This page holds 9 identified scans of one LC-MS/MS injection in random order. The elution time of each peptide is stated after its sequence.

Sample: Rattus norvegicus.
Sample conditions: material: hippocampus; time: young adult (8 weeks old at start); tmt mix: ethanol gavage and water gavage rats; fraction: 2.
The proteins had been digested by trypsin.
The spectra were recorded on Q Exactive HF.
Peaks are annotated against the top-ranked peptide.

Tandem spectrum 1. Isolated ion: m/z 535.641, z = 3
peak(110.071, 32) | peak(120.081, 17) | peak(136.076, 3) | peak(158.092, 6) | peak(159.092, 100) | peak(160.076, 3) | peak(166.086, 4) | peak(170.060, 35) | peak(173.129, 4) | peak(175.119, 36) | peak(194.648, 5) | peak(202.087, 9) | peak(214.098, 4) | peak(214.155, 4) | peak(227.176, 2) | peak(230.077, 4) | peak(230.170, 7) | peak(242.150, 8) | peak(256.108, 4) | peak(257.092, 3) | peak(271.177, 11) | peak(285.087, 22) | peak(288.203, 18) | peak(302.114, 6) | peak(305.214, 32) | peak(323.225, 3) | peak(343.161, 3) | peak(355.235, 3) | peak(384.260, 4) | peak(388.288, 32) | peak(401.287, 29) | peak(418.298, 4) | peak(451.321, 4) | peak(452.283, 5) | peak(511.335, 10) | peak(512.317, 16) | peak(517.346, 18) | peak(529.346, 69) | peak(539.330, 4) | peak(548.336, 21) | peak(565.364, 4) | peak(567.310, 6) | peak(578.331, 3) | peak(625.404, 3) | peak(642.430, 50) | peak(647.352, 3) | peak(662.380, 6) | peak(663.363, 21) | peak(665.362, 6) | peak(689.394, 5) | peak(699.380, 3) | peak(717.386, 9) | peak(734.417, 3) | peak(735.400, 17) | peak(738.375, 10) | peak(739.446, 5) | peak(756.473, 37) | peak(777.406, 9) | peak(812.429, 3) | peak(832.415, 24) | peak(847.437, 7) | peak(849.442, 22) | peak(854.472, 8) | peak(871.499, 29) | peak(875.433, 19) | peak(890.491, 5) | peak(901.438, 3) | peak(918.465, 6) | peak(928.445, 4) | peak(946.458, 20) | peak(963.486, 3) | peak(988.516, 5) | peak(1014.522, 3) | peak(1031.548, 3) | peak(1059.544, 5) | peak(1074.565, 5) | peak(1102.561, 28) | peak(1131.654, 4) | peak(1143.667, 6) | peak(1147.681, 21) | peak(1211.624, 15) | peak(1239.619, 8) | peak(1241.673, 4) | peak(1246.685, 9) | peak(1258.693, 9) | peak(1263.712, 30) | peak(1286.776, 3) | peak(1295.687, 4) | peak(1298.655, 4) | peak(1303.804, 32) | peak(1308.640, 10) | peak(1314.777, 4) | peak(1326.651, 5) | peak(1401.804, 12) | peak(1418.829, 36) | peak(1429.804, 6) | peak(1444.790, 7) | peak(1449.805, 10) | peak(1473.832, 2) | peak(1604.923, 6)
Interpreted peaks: 175.119 (y1 +R) | 288.203 (y2 +L) | 401.287 (y3 +I) | 529.346 (y4 +Q) | 642.430 (y5 +L) | 756.473 (y6 +N) | 871.499 (y7 +D) | 1303.804 (y8 +K[TMTpro]) | 1418.829 (y9 +D) | 302.114 (b2 +WD) | 734.417 (b3 +K[TMTpro]) | 849.442 (b4 +D) | 963.486 (b5 +N) | 158.092 (y1-NH3) | 271.177 (y2-NH3) | 384.260 (y3-NH3) | 511.335 (y4-H2O) | 512.317 (y4-NH3) | 625.404 (y5-NH3) | 739.446 (y6-NH3) | 854.472 (y7-NH3) | 1286.776 (y8-NH3) | 1401.804 (y9-NH3) | 717.386 (b3-NH3) | 832.415 (b4-NH3) | 946.458 (b5-NH3) | 1059.544 (b6-NH3) | 214.155 (LQ-CO internal) | 227.176 (IL internal) | 230.077 (DN internal) | 242.150 (LQ internal) | 343.161 (DNL internal) | 355.235 (LQI internal) | 548.336 (DK[TMTpro] internal) | 662.380 (K[TMTpro]DN internal) | 663.363 (DK[TMTpro]D internal) | 777.406 (DK[TMTpro]DN internal) | 159.092 (Imm-W) | 305.214 (intact tag)
Candidates, best first: {"WDK[TMTpro]DNLQILR": "99%"}
Elution time: 68.6 minutes

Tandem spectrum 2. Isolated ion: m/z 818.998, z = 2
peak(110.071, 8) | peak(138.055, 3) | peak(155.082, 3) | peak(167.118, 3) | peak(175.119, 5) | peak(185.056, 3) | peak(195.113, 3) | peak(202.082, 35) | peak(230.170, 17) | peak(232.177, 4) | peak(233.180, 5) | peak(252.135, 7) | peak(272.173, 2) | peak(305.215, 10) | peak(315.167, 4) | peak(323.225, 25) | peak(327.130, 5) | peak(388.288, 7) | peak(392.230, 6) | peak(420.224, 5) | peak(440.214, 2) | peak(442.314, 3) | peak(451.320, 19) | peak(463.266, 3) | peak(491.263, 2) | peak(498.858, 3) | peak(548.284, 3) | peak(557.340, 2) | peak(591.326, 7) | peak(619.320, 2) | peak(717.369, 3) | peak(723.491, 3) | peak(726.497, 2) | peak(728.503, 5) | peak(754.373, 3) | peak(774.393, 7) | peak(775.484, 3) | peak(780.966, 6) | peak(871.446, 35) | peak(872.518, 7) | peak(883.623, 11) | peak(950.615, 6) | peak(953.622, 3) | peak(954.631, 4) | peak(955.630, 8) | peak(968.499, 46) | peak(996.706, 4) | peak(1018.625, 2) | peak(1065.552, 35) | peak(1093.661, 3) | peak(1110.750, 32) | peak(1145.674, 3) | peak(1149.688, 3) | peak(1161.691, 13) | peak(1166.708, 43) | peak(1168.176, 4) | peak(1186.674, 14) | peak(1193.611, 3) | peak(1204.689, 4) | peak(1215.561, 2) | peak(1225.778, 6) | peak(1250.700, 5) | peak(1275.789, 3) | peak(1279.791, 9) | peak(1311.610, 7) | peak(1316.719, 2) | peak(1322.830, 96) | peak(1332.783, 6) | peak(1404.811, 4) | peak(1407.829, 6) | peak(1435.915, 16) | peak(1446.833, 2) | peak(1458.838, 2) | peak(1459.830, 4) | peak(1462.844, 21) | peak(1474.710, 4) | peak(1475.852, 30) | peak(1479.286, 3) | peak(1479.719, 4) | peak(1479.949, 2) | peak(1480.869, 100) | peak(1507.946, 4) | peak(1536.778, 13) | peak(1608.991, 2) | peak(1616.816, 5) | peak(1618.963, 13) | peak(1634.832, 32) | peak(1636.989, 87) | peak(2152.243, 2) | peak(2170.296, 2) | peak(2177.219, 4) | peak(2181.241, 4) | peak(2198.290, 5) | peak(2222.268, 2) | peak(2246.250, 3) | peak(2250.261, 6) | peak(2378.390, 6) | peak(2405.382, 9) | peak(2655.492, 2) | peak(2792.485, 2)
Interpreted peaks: 451.320 (y1 +K[TMTpro]) | 883.623 (y2 +K[TMTpro]) | 996.706 (y3 +L) | 1110.750 (y4 +N) | 1225.778 (y5 +D) | 1322.830 (y6 +P) | 1435.915 (y7 +L) | 775.484 (y8++ +N) | 202.082 (b2 +SN) | 315.167 (b3 +L) | 754.373 (b7) | 1186.674 (b8 +K[TMTpro]) | 185.056 (b2-NH3) | 1636.989 (prec) | 327.130 (PDN internal) | 440.214 (NLPD internal) | 872.518 (PDNLK[TMTpro] internal) | 305.215 (intact tag)
Candidates, best first: {"SNLPDNLK[TMTpro]K[TMTpro]": "99%"}
Elution time: 46.8 minutes

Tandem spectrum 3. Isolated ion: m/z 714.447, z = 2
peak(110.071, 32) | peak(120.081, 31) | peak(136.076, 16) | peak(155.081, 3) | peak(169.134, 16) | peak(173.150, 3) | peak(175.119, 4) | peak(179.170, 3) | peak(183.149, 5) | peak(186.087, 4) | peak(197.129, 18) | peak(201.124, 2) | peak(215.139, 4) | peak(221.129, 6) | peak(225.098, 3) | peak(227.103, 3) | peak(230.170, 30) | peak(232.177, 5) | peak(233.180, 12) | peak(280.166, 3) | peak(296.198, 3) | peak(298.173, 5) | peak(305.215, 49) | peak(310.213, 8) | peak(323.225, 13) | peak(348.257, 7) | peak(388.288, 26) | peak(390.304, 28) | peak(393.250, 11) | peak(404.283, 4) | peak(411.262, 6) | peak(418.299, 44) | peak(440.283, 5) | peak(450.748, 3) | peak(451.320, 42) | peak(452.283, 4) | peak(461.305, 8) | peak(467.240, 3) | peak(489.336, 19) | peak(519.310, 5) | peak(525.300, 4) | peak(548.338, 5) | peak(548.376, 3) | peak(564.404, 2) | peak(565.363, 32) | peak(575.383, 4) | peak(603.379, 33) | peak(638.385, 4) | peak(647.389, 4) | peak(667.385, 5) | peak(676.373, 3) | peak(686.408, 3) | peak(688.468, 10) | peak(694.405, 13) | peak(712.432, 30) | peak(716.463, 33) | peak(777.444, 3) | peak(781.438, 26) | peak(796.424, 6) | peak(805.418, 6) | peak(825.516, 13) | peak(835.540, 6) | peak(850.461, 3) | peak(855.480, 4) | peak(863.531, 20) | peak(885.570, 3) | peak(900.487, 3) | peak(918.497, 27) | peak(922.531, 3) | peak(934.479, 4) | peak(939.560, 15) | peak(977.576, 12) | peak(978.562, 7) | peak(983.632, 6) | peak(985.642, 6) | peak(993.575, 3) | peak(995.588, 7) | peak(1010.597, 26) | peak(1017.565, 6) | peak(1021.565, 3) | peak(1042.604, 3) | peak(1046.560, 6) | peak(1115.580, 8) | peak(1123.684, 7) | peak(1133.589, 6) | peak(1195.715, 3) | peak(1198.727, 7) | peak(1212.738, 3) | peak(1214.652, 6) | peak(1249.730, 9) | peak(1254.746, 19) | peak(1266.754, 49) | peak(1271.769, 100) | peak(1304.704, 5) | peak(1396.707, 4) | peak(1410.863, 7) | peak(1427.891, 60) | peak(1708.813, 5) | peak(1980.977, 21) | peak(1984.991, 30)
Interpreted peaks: 451.320 (y1 +K[TMTpro]) | 565.363 (y2 +N) | 712.432 (y3 +F) | 825.516 (y4 +L) | 939.560 (y5 +N) | 1010.597 (y6 +A) | 418.299 (b1 +[TMTpro]-I) | 489.336 (b2 +A) | 603.379 (b3 +N) | 716.463 (b4 +L) | 863.531 (b5 +F) | 977.576 (b6 +N) | 548.338 (y2-NH3) | 922.531 (y5-NH3) | 993.575 (y6-NH3) | 390.304 (a1) | 575.383 (a3) | 688.468 (a4) | 835.540 (a5) | 1427.891 (prec) | 120.081 (Imm-F) | 305.215 (intact tag)
Candidates, best first: {"[TMTpro]-IANLFNK[TMTpro]": "99%"}
Elution time: 86.9 minutes

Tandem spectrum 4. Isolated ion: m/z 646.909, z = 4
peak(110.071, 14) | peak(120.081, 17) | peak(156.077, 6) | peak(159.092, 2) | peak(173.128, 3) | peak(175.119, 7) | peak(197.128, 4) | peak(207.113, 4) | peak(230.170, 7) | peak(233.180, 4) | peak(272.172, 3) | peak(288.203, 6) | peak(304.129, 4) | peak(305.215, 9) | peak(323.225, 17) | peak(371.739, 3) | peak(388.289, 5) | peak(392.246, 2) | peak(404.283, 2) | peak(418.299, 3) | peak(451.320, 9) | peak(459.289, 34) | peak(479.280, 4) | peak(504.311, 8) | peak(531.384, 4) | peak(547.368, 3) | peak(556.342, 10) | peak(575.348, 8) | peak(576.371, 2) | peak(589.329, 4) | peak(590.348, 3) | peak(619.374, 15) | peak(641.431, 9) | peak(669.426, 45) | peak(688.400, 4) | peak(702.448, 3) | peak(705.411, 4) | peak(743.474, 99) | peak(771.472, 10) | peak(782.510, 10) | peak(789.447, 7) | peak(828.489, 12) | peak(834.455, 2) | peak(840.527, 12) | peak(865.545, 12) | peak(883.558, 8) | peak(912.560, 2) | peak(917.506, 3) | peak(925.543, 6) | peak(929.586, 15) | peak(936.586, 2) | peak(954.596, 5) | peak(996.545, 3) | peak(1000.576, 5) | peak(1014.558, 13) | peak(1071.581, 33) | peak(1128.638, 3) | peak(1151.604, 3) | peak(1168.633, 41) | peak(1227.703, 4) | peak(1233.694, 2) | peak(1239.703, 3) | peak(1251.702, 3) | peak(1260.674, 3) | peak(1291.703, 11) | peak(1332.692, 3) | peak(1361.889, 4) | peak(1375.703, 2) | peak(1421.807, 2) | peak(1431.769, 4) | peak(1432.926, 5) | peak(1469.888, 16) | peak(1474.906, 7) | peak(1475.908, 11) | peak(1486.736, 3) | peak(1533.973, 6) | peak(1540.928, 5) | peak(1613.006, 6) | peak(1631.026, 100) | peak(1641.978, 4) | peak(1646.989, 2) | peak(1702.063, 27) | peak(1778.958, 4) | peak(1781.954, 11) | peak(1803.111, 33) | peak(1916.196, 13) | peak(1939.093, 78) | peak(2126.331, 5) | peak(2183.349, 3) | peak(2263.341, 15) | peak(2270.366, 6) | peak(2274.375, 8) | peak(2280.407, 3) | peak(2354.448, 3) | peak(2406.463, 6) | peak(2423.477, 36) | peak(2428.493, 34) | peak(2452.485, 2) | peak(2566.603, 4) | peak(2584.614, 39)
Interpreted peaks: 175.119 (y1 +R) | 272.172 (y2 +P) | 929.586 (y5 +PQK[TMTpro]) | 1361.889 (y6 +K[TMTpro]) | 1432.926 (y7 +A) | 1533.973 (y8 +T) | 1631.026 (y9 +P) | 1702.063 (y10 +A) | 1803.111 (y11 +T) | 1916.196 (y12 +L) | 2126.331 (y14 +PL) | 2183.349 (y15 +G) | 459.289 (b2 +[TMTpro]-PG) | 556.342 (b3 +P) | 669.426 (b4 +L) | 782.510 (b5 +L) | 883.558 (b6 +T) | 954.596 (b7 +A) | 912.560 (y5-NH3) | 1613.006 (y9-H2O) | 865.545 (b6-H2O) | 936.586 (b7-H2O) | 641.431 (a4) | 2584.614 (prec) | 702.448 (PTAK[TMTpro] internal) | 305.215 (intact tag)
Candidates, best first: {"[TMTpro]-PGPLLTAPTAK[TMTpro]PQK[TMTpro]PR": "99%"}
Elution time: 60.7 minutes

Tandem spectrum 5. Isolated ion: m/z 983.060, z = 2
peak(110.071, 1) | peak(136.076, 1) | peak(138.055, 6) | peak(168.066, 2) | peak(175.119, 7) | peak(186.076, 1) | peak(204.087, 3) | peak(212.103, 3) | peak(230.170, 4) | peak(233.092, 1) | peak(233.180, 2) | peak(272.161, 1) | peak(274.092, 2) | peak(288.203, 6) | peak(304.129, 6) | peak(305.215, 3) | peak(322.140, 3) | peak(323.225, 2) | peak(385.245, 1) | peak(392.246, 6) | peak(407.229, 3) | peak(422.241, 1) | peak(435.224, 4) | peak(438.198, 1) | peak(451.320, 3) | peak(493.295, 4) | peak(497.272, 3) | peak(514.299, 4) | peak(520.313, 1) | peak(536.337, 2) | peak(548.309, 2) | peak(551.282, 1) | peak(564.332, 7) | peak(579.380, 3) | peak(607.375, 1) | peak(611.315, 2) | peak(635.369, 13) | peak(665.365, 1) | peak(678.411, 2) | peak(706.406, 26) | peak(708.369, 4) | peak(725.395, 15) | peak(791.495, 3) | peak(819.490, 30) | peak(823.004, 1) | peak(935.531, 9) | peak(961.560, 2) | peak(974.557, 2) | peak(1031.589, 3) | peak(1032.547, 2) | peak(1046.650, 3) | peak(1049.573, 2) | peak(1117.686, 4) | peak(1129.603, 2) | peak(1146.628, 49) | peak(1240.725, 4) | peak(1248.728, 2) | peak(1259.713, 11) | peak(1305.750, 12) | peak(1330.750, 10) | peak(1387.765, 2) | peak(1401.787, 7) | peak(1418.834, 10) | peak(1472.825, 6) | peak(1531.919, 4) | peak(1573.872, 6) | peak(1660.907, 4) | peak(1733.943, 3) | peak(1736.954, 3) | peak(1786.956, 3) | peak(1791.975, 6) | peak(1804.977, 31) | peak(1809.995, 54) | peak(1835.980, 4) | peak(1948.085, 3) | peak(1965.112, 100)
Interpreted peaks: 175.119 (y1 +R) | 288.203 (y2 +I) | 514.299 (y4 +PE) | 725.395 (y6 +PN) | 935.531 (y8 +PI) | 1049.573 (y9 +N) | 1146.628 (y10 +P) | 1259.713 (y11 +L) | 1330.750 (y12 +A) | 1401.787 (y13 +A) | 1472.825 (y14 +A) | 1573.872 (y15 +T) | 392.246 (b1 +[TMTpro]-S) | 493.295 (b2 +T) | 564.332 (b3 +A) | 635.369 (b4 +A) | 706.406 (b5 +A) | 819.490 (b6 +L) | 1240.725 (b10) | 497.272 (y4-NH3) | 611.315 (y5-NH3) | 708.369 (y6-NH3) | 1032.547 (y9-NH3) | 1129.603 (y10-NH3) | 536.337 (a3) | 607.375 (a4) | 678.411 (a5) | 791.495 (a6) | 1965.112 (prec) | 212.103 (PN internal) | 422.241 (LPNP internal) | 438.198 (PNPE internal) | 551.282 (PNPEI internal) | 305.215 (intact tag)
Candidates, best first: {"[TMTpro]-STAAALPNPIPNPEIR": "99%"}
Elution time: 81.5 minutes

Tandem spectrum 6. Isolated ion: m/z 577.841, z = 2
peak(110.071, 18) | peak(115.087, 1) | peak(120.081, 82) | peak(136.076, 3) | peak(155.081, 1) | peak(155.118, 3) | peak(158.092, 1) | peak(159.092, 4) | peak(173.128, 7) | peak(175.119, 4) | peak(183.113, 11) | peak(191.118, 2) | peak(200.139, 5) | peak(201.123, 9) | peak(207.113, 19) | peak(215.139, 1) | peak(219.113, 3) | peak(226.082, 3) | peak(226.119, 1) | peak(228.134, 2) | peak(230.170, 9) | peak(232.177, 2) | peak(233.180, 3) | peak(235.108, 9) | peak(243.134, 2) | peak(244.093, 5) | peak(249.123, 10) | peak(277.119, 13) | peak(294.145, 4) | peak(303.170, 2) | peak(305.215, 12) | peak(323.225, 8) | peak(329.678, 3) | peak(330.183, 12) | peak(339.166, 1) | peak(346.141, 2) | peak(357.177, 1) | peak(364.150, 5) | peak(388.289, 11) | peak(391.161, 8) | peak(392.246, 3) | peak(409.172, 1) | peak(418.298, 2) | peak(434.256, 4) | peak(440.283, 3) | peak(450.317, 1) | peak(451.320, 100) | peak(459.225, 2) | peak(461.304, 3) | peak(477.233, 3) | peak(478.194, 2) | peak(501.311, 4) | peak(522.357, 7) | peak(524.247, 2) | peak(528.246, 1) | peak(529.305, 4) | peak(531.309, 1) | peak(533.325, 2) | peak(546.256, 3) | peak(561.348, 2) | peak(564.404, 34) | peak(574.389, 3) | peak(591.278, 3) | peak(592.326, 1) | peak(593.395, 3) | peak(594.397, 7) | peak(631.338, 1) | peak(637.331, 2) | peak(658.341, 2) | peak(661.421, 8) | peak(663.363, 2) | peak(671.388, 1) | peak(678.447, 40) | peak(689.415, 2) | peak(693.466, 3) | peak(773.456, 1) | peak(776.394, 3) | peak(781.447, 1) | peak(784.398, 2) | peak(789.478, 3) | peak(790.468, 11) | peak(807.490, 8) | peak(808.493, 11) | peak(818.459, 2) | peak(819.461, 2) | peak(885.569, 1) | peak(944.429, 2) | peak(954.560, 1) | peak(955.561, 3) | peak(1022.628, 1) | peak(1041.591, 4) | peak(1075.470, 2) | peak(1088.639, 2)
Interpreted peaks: 451.320 (y1 +K[TMTpro]) | 564.404 (y2 +L) | 678.447 (y3 +N) | 807.490 (y4 +E) | 954.560 (y5 +F) | 1041.591 (y6 +S) | 201.123 (b2 +IS) | 477.233 (b4 +FE) | 591.278 (b5 +N) | 661.421 (y3-NH3) | 789.478 (y4-H2O) | 790.468 (y4-NH3) | 183.113 (b2-H2O) | 330.183 (b3-H2O) | 459.225 (b4-H2O) | 173.128 (a2) | 200.139 (NL-CO internal) | 207.113 (SF-CO internal) | 226.082 (EN-H2O internal) | 228.134 (NL internal) | 235.108 (SF internal) | 244.093 (EN internal) | 249.123 (FE-CO internal) | 277.119 (FE internal) | 339.166 (ENL-H2O internal) | 346.141 (SFE-H2O internal) | 357.177 (ENL internal) | 364.150 (SFE internal) | 391.161 (FEN internal) | 478.194 (SFEN internal) | 120.081 (Imm-F) | 305.215 (intact tag)
Candidates, best first: {"ISFENLK[TMTpro]": "99%"}
Elution time: 67.7 minutes

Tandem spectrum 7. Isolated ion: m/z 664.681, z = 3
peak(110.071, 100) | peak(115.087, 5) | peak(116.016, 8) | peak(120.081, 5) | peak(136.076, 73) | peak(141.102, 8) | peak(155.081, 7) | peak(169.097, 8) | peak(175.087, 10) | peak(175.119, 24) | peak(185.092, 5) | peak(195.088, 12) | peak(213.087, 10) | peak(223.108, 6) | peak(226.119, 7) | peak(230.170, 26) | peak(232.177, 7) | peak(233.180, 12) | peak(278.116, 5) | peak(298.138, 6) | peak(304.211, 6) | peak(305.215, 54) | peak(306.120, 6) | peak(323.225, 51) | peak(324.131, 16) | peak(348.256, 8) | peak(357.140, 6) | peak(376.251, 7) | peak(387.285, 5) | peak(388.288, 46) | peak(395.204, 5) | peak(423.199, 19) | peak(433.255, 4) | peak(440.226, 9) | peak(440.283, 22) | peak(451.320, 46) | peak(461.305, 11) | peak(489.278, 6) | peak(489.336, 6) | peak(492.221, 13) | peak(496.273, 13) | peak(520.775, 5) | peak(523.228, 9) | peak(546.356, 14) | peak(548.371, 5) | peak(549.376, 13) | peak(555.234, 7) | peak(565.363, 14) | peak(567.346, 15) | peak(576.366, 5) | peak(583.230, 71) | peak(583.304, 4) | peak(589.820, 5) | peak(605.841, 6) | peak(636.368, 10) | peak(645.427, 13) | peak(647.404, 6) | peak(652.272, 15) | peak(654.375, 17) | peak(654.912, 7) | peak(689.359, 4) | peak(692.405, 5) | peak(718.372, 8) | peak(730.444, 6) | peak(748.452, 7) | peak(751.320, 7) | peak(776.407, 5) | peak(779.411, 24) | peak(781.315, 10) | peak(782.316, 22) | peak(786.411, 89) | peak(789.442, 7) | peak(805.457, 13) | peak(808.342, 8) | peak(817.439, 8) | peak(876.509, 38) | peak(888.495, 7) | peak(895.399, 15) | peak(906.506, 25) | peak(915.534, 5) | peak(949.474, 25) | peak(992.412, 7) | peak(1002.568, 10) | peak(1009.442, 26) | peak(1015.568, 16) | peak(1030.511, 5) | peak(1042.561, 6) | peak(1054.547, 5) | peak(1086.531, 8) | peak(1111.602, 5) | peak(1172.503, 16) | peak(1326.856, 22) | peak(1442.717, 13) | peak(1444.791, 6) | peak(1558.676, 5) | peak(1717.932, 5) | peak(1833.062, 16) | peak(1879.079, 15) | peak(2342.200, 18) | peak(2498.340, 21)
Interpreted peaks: 175.119 (y1 +R) | 489.278 (y4 +VSQ) | 689.359 (y6 +AE) | 786.411 (y7 +P) | 949.474 (y8 +Y) | 1086.531 (y9 +H) | 376.251 (b1 +[TMTpro]-A) | 489.336 (b2 +I) | 546.356 (b3 +G) | 645.427 (b4 +V) | 805.457 (b5 +C[Carbamidomethyl]) | 906.506 (b6 +T) | 888.495 (b6-H2O) | 348.256 (a1) | 298.138 (PAE internal) | 110.071 (Imm-H) | 136.076 (Imm-Y) | 305.215 (intact tag)
Candidates, best first: {"[TMTpro]-AIGVC[Carbamidomethyl]THYPAEVSQR": "99%"}
Elution time: 50.9 minutes

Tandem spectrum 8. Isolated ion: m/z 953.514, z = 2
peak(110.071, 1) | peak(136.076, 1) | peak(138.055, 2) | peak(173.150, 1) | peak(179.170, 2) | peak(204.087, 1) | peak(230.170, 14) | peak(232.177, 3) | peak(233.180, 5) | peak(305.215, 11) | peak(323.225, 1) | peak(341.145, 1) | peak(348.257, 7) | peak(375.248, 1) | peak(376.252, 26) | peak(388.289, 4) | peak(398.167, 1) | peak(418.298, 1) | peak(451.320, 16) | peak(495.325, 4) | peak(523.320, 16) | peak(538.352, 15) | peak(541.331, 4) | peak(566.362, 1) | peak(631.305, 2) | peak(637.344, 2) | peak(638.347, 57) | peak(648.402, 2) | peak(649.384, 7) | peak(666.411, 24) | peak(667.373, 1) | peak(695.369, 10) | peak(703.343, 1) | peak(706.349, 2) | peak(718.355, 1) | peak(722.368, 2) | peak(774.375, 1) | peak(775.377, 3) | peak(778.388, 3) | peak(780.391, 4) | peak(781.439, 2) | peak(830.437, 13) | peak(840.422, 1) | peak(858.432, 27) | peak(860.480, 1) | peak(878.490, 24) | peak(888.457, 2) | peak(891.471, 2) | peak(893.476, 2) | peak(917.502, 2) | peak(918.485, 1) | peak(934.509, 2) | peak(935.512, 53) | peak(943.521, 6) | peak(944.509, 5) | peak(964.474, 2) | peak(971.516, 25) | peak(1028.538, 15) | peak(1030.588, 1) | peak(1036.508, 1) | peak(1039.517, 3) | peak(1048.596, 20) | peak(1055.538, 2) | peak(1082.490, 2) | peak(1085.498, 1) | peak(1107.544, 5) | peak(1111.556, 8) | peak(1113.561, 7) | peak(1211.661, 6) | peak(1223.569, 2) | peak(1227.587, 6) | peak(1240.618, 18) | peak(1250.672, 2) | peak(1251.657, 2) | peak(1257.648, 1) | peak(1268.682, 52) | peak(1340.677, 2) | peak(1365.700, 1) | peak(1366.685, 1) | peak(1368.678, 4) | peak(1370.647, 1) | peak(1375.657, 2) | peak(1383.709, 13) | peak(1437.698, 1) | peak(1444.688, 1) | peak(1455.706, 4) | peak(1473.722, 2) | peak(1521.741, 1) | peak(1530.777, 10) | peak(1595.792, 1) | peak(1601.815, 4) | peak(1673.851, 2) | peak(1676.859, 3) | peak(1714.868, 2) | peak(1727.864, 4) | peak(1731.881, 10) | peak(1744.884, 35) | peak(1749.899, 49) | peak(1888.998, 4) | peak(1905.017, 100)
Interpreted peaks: 451.320 (y1 +K[TMTpro]) | 538.352 (y2 +S) | 666.411 (y3 +Q) | 781.439 (y4 +D) | 878.490 (y5 +P) | 935.512 (y6 +G) | 1048.596 (y7 +L) | 1211.661 (y8 +Y) | 1268.682 (y9 +G) | 1383.709 (y10 +N[Deamidated]) | 1530.777 (y11 +F) | 376.252 (b1 +[TMTpro]-A) | 523.320 (b2 +F) | 638.347 (b3 +N[Deamidated]) | 695.369 (b4 +G) | 858.432 (b5 +Y) | 971.516 (b6 +L) | 1028.538 (b7 +G) | 1240.618 (b9 +PD) | 1368.678 (b10 +Q) | 1455.706 (b11 +S) | 648.402 (y3-H2O) | 649.384 (y3-NH3) | 860.480 (y5-H2O) | 917.502 (y6-H2O) | 918.485 (y6-NH3) | 1030.588 (y7-H2O) | 1250.672 (y9-H2O) | 1251.657 (y9-NH3) | 1365.700 (y10-H2O) | 1366.685 (y10-NH3) | 840.422 (b5-H2O) | 1437.698 (b11-H2O) | 348.257 (a1) | 495.325 (a2) | 667.373 (a4) | 830.437 (a5) | 943.521 (a6) | 1340.677 (a10) | 944.509 (prec-H2O++) | 341.145 (PDQ internal) | 398.167 (GPDQ internal) | 136.076 (Imm-Y) | 305.215 (intact tag)
Candidates, best first: {"[TMTpro]-AFN[Deamidated]GYLGPDQSK[TMTpro]": "99%"}
Elution time: 75.4 minutes

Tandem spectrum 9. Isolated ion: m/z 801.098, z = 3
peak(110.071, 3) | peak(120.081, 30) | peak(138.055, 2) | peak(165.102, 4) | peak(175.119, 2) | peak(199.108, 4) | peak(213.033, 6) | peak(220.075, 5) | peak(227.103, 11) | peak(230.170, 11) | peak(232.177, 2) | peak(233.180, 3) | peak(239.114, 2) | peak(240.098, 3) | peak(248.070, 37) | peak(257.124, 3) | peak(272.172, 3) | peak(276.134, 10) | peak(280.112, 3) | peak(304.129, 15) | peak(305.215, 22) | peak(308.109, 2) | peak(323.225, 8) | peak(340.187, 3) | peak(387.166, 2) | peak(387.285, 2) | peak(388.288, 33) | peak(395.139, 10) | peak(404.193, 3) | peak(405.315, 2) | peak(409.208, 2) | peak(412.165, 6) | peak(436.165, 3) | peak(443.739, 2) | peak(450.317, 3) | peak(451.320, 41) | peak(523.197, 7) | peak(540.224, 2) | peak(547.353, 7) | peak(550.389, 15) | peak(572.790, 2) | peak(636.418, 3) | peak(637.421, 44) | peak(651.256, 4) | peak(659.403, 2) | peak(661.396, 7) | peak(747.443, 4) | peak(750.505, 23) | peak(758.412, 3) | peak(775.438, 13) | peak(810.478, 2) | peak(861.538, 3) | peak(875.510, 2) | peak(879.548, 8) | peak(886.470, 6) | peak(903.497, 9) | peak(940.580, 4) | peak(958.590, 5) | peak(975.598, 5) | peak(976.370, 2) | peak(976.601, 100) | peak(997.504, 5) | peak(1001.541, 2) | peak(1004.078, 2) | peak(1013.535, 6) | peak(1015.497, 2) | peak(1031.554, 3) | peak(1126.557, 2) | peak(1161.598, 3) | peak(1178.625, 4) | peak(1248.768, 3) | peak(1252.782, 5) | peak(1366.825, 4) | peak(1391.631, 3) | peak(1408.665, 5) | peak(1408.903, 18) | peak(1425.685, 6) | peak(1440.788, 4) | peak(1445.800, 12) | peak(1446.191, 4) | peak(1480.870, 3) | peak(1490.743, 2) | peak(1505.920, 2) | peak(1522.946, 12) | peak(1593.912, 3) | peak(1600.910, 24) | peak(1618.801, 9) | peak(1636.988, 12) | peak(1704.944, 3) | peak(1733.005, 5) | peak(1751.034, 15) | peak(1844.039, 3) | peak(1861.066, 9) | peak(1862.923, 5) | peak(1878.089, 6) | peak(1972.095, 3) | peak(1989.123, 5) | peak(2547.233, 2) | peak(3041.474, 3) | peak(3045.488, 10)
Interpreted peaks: 451.320 (y1 +K[TMTpro]) | 550.389 (y2 +V) | 637.421 (y3 +S) | 750.505 (y4 +I) | 879.548 (y5 +E) | 976.601 (y6 +P) | 1408.903 (y7 +K[TMTpro]) | 1522.946 (y8 +N) | 1636.988 (y9 +N) | 1751.034 (y10 +N) | 1004.078 (y12++ +QQ) | 248.070 (b2 +SC[Carbamidomethyl]) | 395.139 (b3 +F) | 523.197 (b4 +Q) | 651.256 (b5 +Q) | 1425.685 (b9) | 861.538 (y5-H2O) | 958.590 (y6-H2O) | 1505.920 (y8-NH3) | 810.478 (y9-NH3++) | 1861.066 (y11-H2O) | 1989.123 (y12-H2O) | 1408.665 (b9-NH3) | 220.075 (a2) | 199.108 (PE-CO internal) | 227.103 (PE internal) | 257.124 (QQ internal) | 276.134 (FQ internal) | 280.112 (C[Carbamidomethyl]F-CO internal) | 308.109 (C[Carbamidomethyl]F internal) | 340.187 (PEI internal) | 404.193 (FQQ internal) | 436.165 (C[Carbamidomethyl]FQ internal) | 547.353 (NK[TMTpro] internal) | 659.403 (K[TMTpro]PE internal) | 661.396 (NNK[TMTpro] internal) | 775.438 (NNNK[TMTpro] internal) | 120.081 (Imm-F) | 305.215 (intact tag)
Candidates, best first: {"SC[Carbamidomethyl]FQQNNNK[TMTpro]PEISVK[TMTpro]": "99%"}
Elution time: 53.4 minutes